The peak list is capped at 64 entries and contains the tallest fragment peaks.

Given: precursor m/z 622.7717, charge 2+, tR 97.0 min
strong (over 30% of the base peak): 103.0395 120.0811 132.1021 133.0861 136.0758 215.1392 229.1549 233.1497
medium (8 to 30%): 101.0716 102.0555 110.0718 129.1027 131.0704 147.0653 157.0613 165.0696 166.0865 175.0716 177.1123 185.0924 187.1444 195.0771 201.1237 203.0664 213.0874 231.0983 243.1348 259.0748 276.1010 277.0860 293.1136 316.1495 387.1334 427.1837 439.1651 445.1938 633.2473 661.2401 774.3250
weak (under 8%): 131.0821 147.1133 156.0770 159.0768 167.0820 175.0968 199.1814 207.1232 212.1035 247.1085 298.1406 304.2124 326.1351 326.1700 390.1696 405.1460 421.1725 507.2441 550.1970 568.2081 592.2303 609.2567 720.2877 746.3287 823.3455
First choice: SDLEM[+15.9949]QYETL
Confidence: confident, 99%
Modifications: oxidation on M5 | Formula: C52H81N11O22S | Intensity explained: 37% | Backbone bonds with an ion: 7 of 9 | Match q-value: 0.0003 | Protein: Keratin, type I cytoskeletal 9 (KRT9, P35527) | Protein positions: 272-281 | Organism: Homo sapiens | Peptide ends: one end was not made by the enzyme | Stretches of unproven order: S1-D2, Y7-E8
Fragment ions: [(101.0716, "imm. Q"), (102.0555, "imm. E"), (132.1021, "y1"), (136.0758, "imm. Y"), (175.0716, "a2"), (203.0664, "b2"), (215.1392, "y2-18"), (233.1497, "y2"), (298.1406, "b3-18"), (316.1495, "b3"), (387.1334, "internal EM[+15.9949]Q-18"), (390.1696, "internal LEM[+15.9949]"), (405.1460, "internal EM[+15.9949]Q"), (421.1725, "internal QYE"), (427.1837, "b4-18"), (439.1651, "internal M[+15.9949]QY"), (445.1938, "b4"), (507.2441, "y4-18"), (568.2081, "internal EM[+15.9949]QY"), (592.2303, "b5"), (720.2877, "b6")]

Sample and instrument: The sample was prepared from Homo sapiens. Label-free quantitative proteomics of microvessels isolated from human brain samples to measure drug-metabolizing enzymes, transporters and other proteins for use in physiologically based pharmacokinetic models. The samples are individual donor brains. Recorded for this sample: material: brain microvessels; extract: tryptic peptides (FASP). Proteolytic enzyme: trypsin. Mass spectrometer Q Exactive HF, fragmentation HCD.